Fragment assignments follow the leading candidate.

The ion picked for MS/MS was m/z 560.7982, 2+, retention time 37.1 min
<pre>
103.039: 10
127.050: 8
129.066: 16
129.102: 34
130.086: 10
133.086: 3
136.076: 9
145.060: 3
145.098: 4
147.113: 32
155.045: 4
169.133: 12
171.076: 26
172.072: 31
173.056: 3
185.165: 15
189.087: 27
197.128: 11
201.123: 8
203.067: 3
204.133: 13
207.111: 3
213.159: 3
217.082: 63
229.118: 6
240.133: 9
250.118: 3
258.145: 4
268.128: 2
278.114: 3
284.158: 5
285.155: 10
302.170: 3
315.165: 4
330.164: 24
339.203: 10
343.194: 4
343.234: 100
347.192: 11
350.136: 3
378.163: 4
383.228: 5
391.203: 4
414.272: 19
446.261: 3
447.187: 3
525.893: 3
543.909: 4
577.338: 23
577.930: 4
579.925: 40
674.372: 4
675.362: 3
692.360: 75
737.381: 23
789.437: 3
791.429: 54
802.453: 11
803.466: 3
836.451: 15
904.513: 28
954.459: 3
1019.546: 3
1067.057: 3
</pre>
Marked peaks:
147.113,y(1) +K
343.234,y(3) +PV
414.272,y(4) +A
577.338,y(5) +Y
692.360,y(6) +D
791.429,y(7) +V
904.513,y(8) +L
1019.546,y(9) +D
217.082,b(2) +TD
330.164,b(3) +L
129.102,y(1)-18
130.086,y(1)-17
189.087,a(2)
302.170,a(3)
169.133,int(PV-28)
185.165,int(LV-28)
197.128,int(PV)
201.123,int(DL-28)
213.159,int(LV)
229.118,int(DL)
350.136,int(DYA)
378.163,int(VDY)
447.187,int(DYAP)
136.076,Imm-Y
Peptide call: TDLVDYAPVK
Posterior probability: 0.99
Modifications: none
Chemical formula: C51H81N11O17
Monoisotopic mass: 1119.5812 Da
Mass error: +0.6 ppm
Matched intensity: 64%
Bonds covered: 8 of 9
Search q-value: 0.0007
Taxon: Clostridioides difficile
Neutral mass: 1119.582 Da
Stretches of unproven order: P8-V9
Likely co-fragmented peptide: GNLVNYLAEK, 2+, precursor 560.80. Ions: b(2) 172.072, b(3) 285.155, y(3) 347.192, y(6) 737.381, y(7) 836.451

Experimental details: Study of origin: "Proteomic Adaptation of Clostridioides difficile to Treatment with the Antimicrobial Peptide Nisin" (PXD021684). This one is from Clostridioides difficile 630. Sonication lysis, membrane enrichment by ultracentrifugation with high-salt/carbonate washes, cytosolic supernatant; SDS-PAGE, lanes cut into slices, in-gel trypsin digestion; nanoLC C18 80 min gradient; cytosol on LTQ Orbitrap XL top5, membrane on Q Exactive top10. Sample details: strain: 630Δerm; genotype: wild type; material: cells; medium: brain heart infusion; treatment: none (control, before nisin); time: 0 min; extract: membrane fraction; method: Q Exactive, top10 DDA. Proteins were subjected to digestion with trypsin. Fragmented by HCD.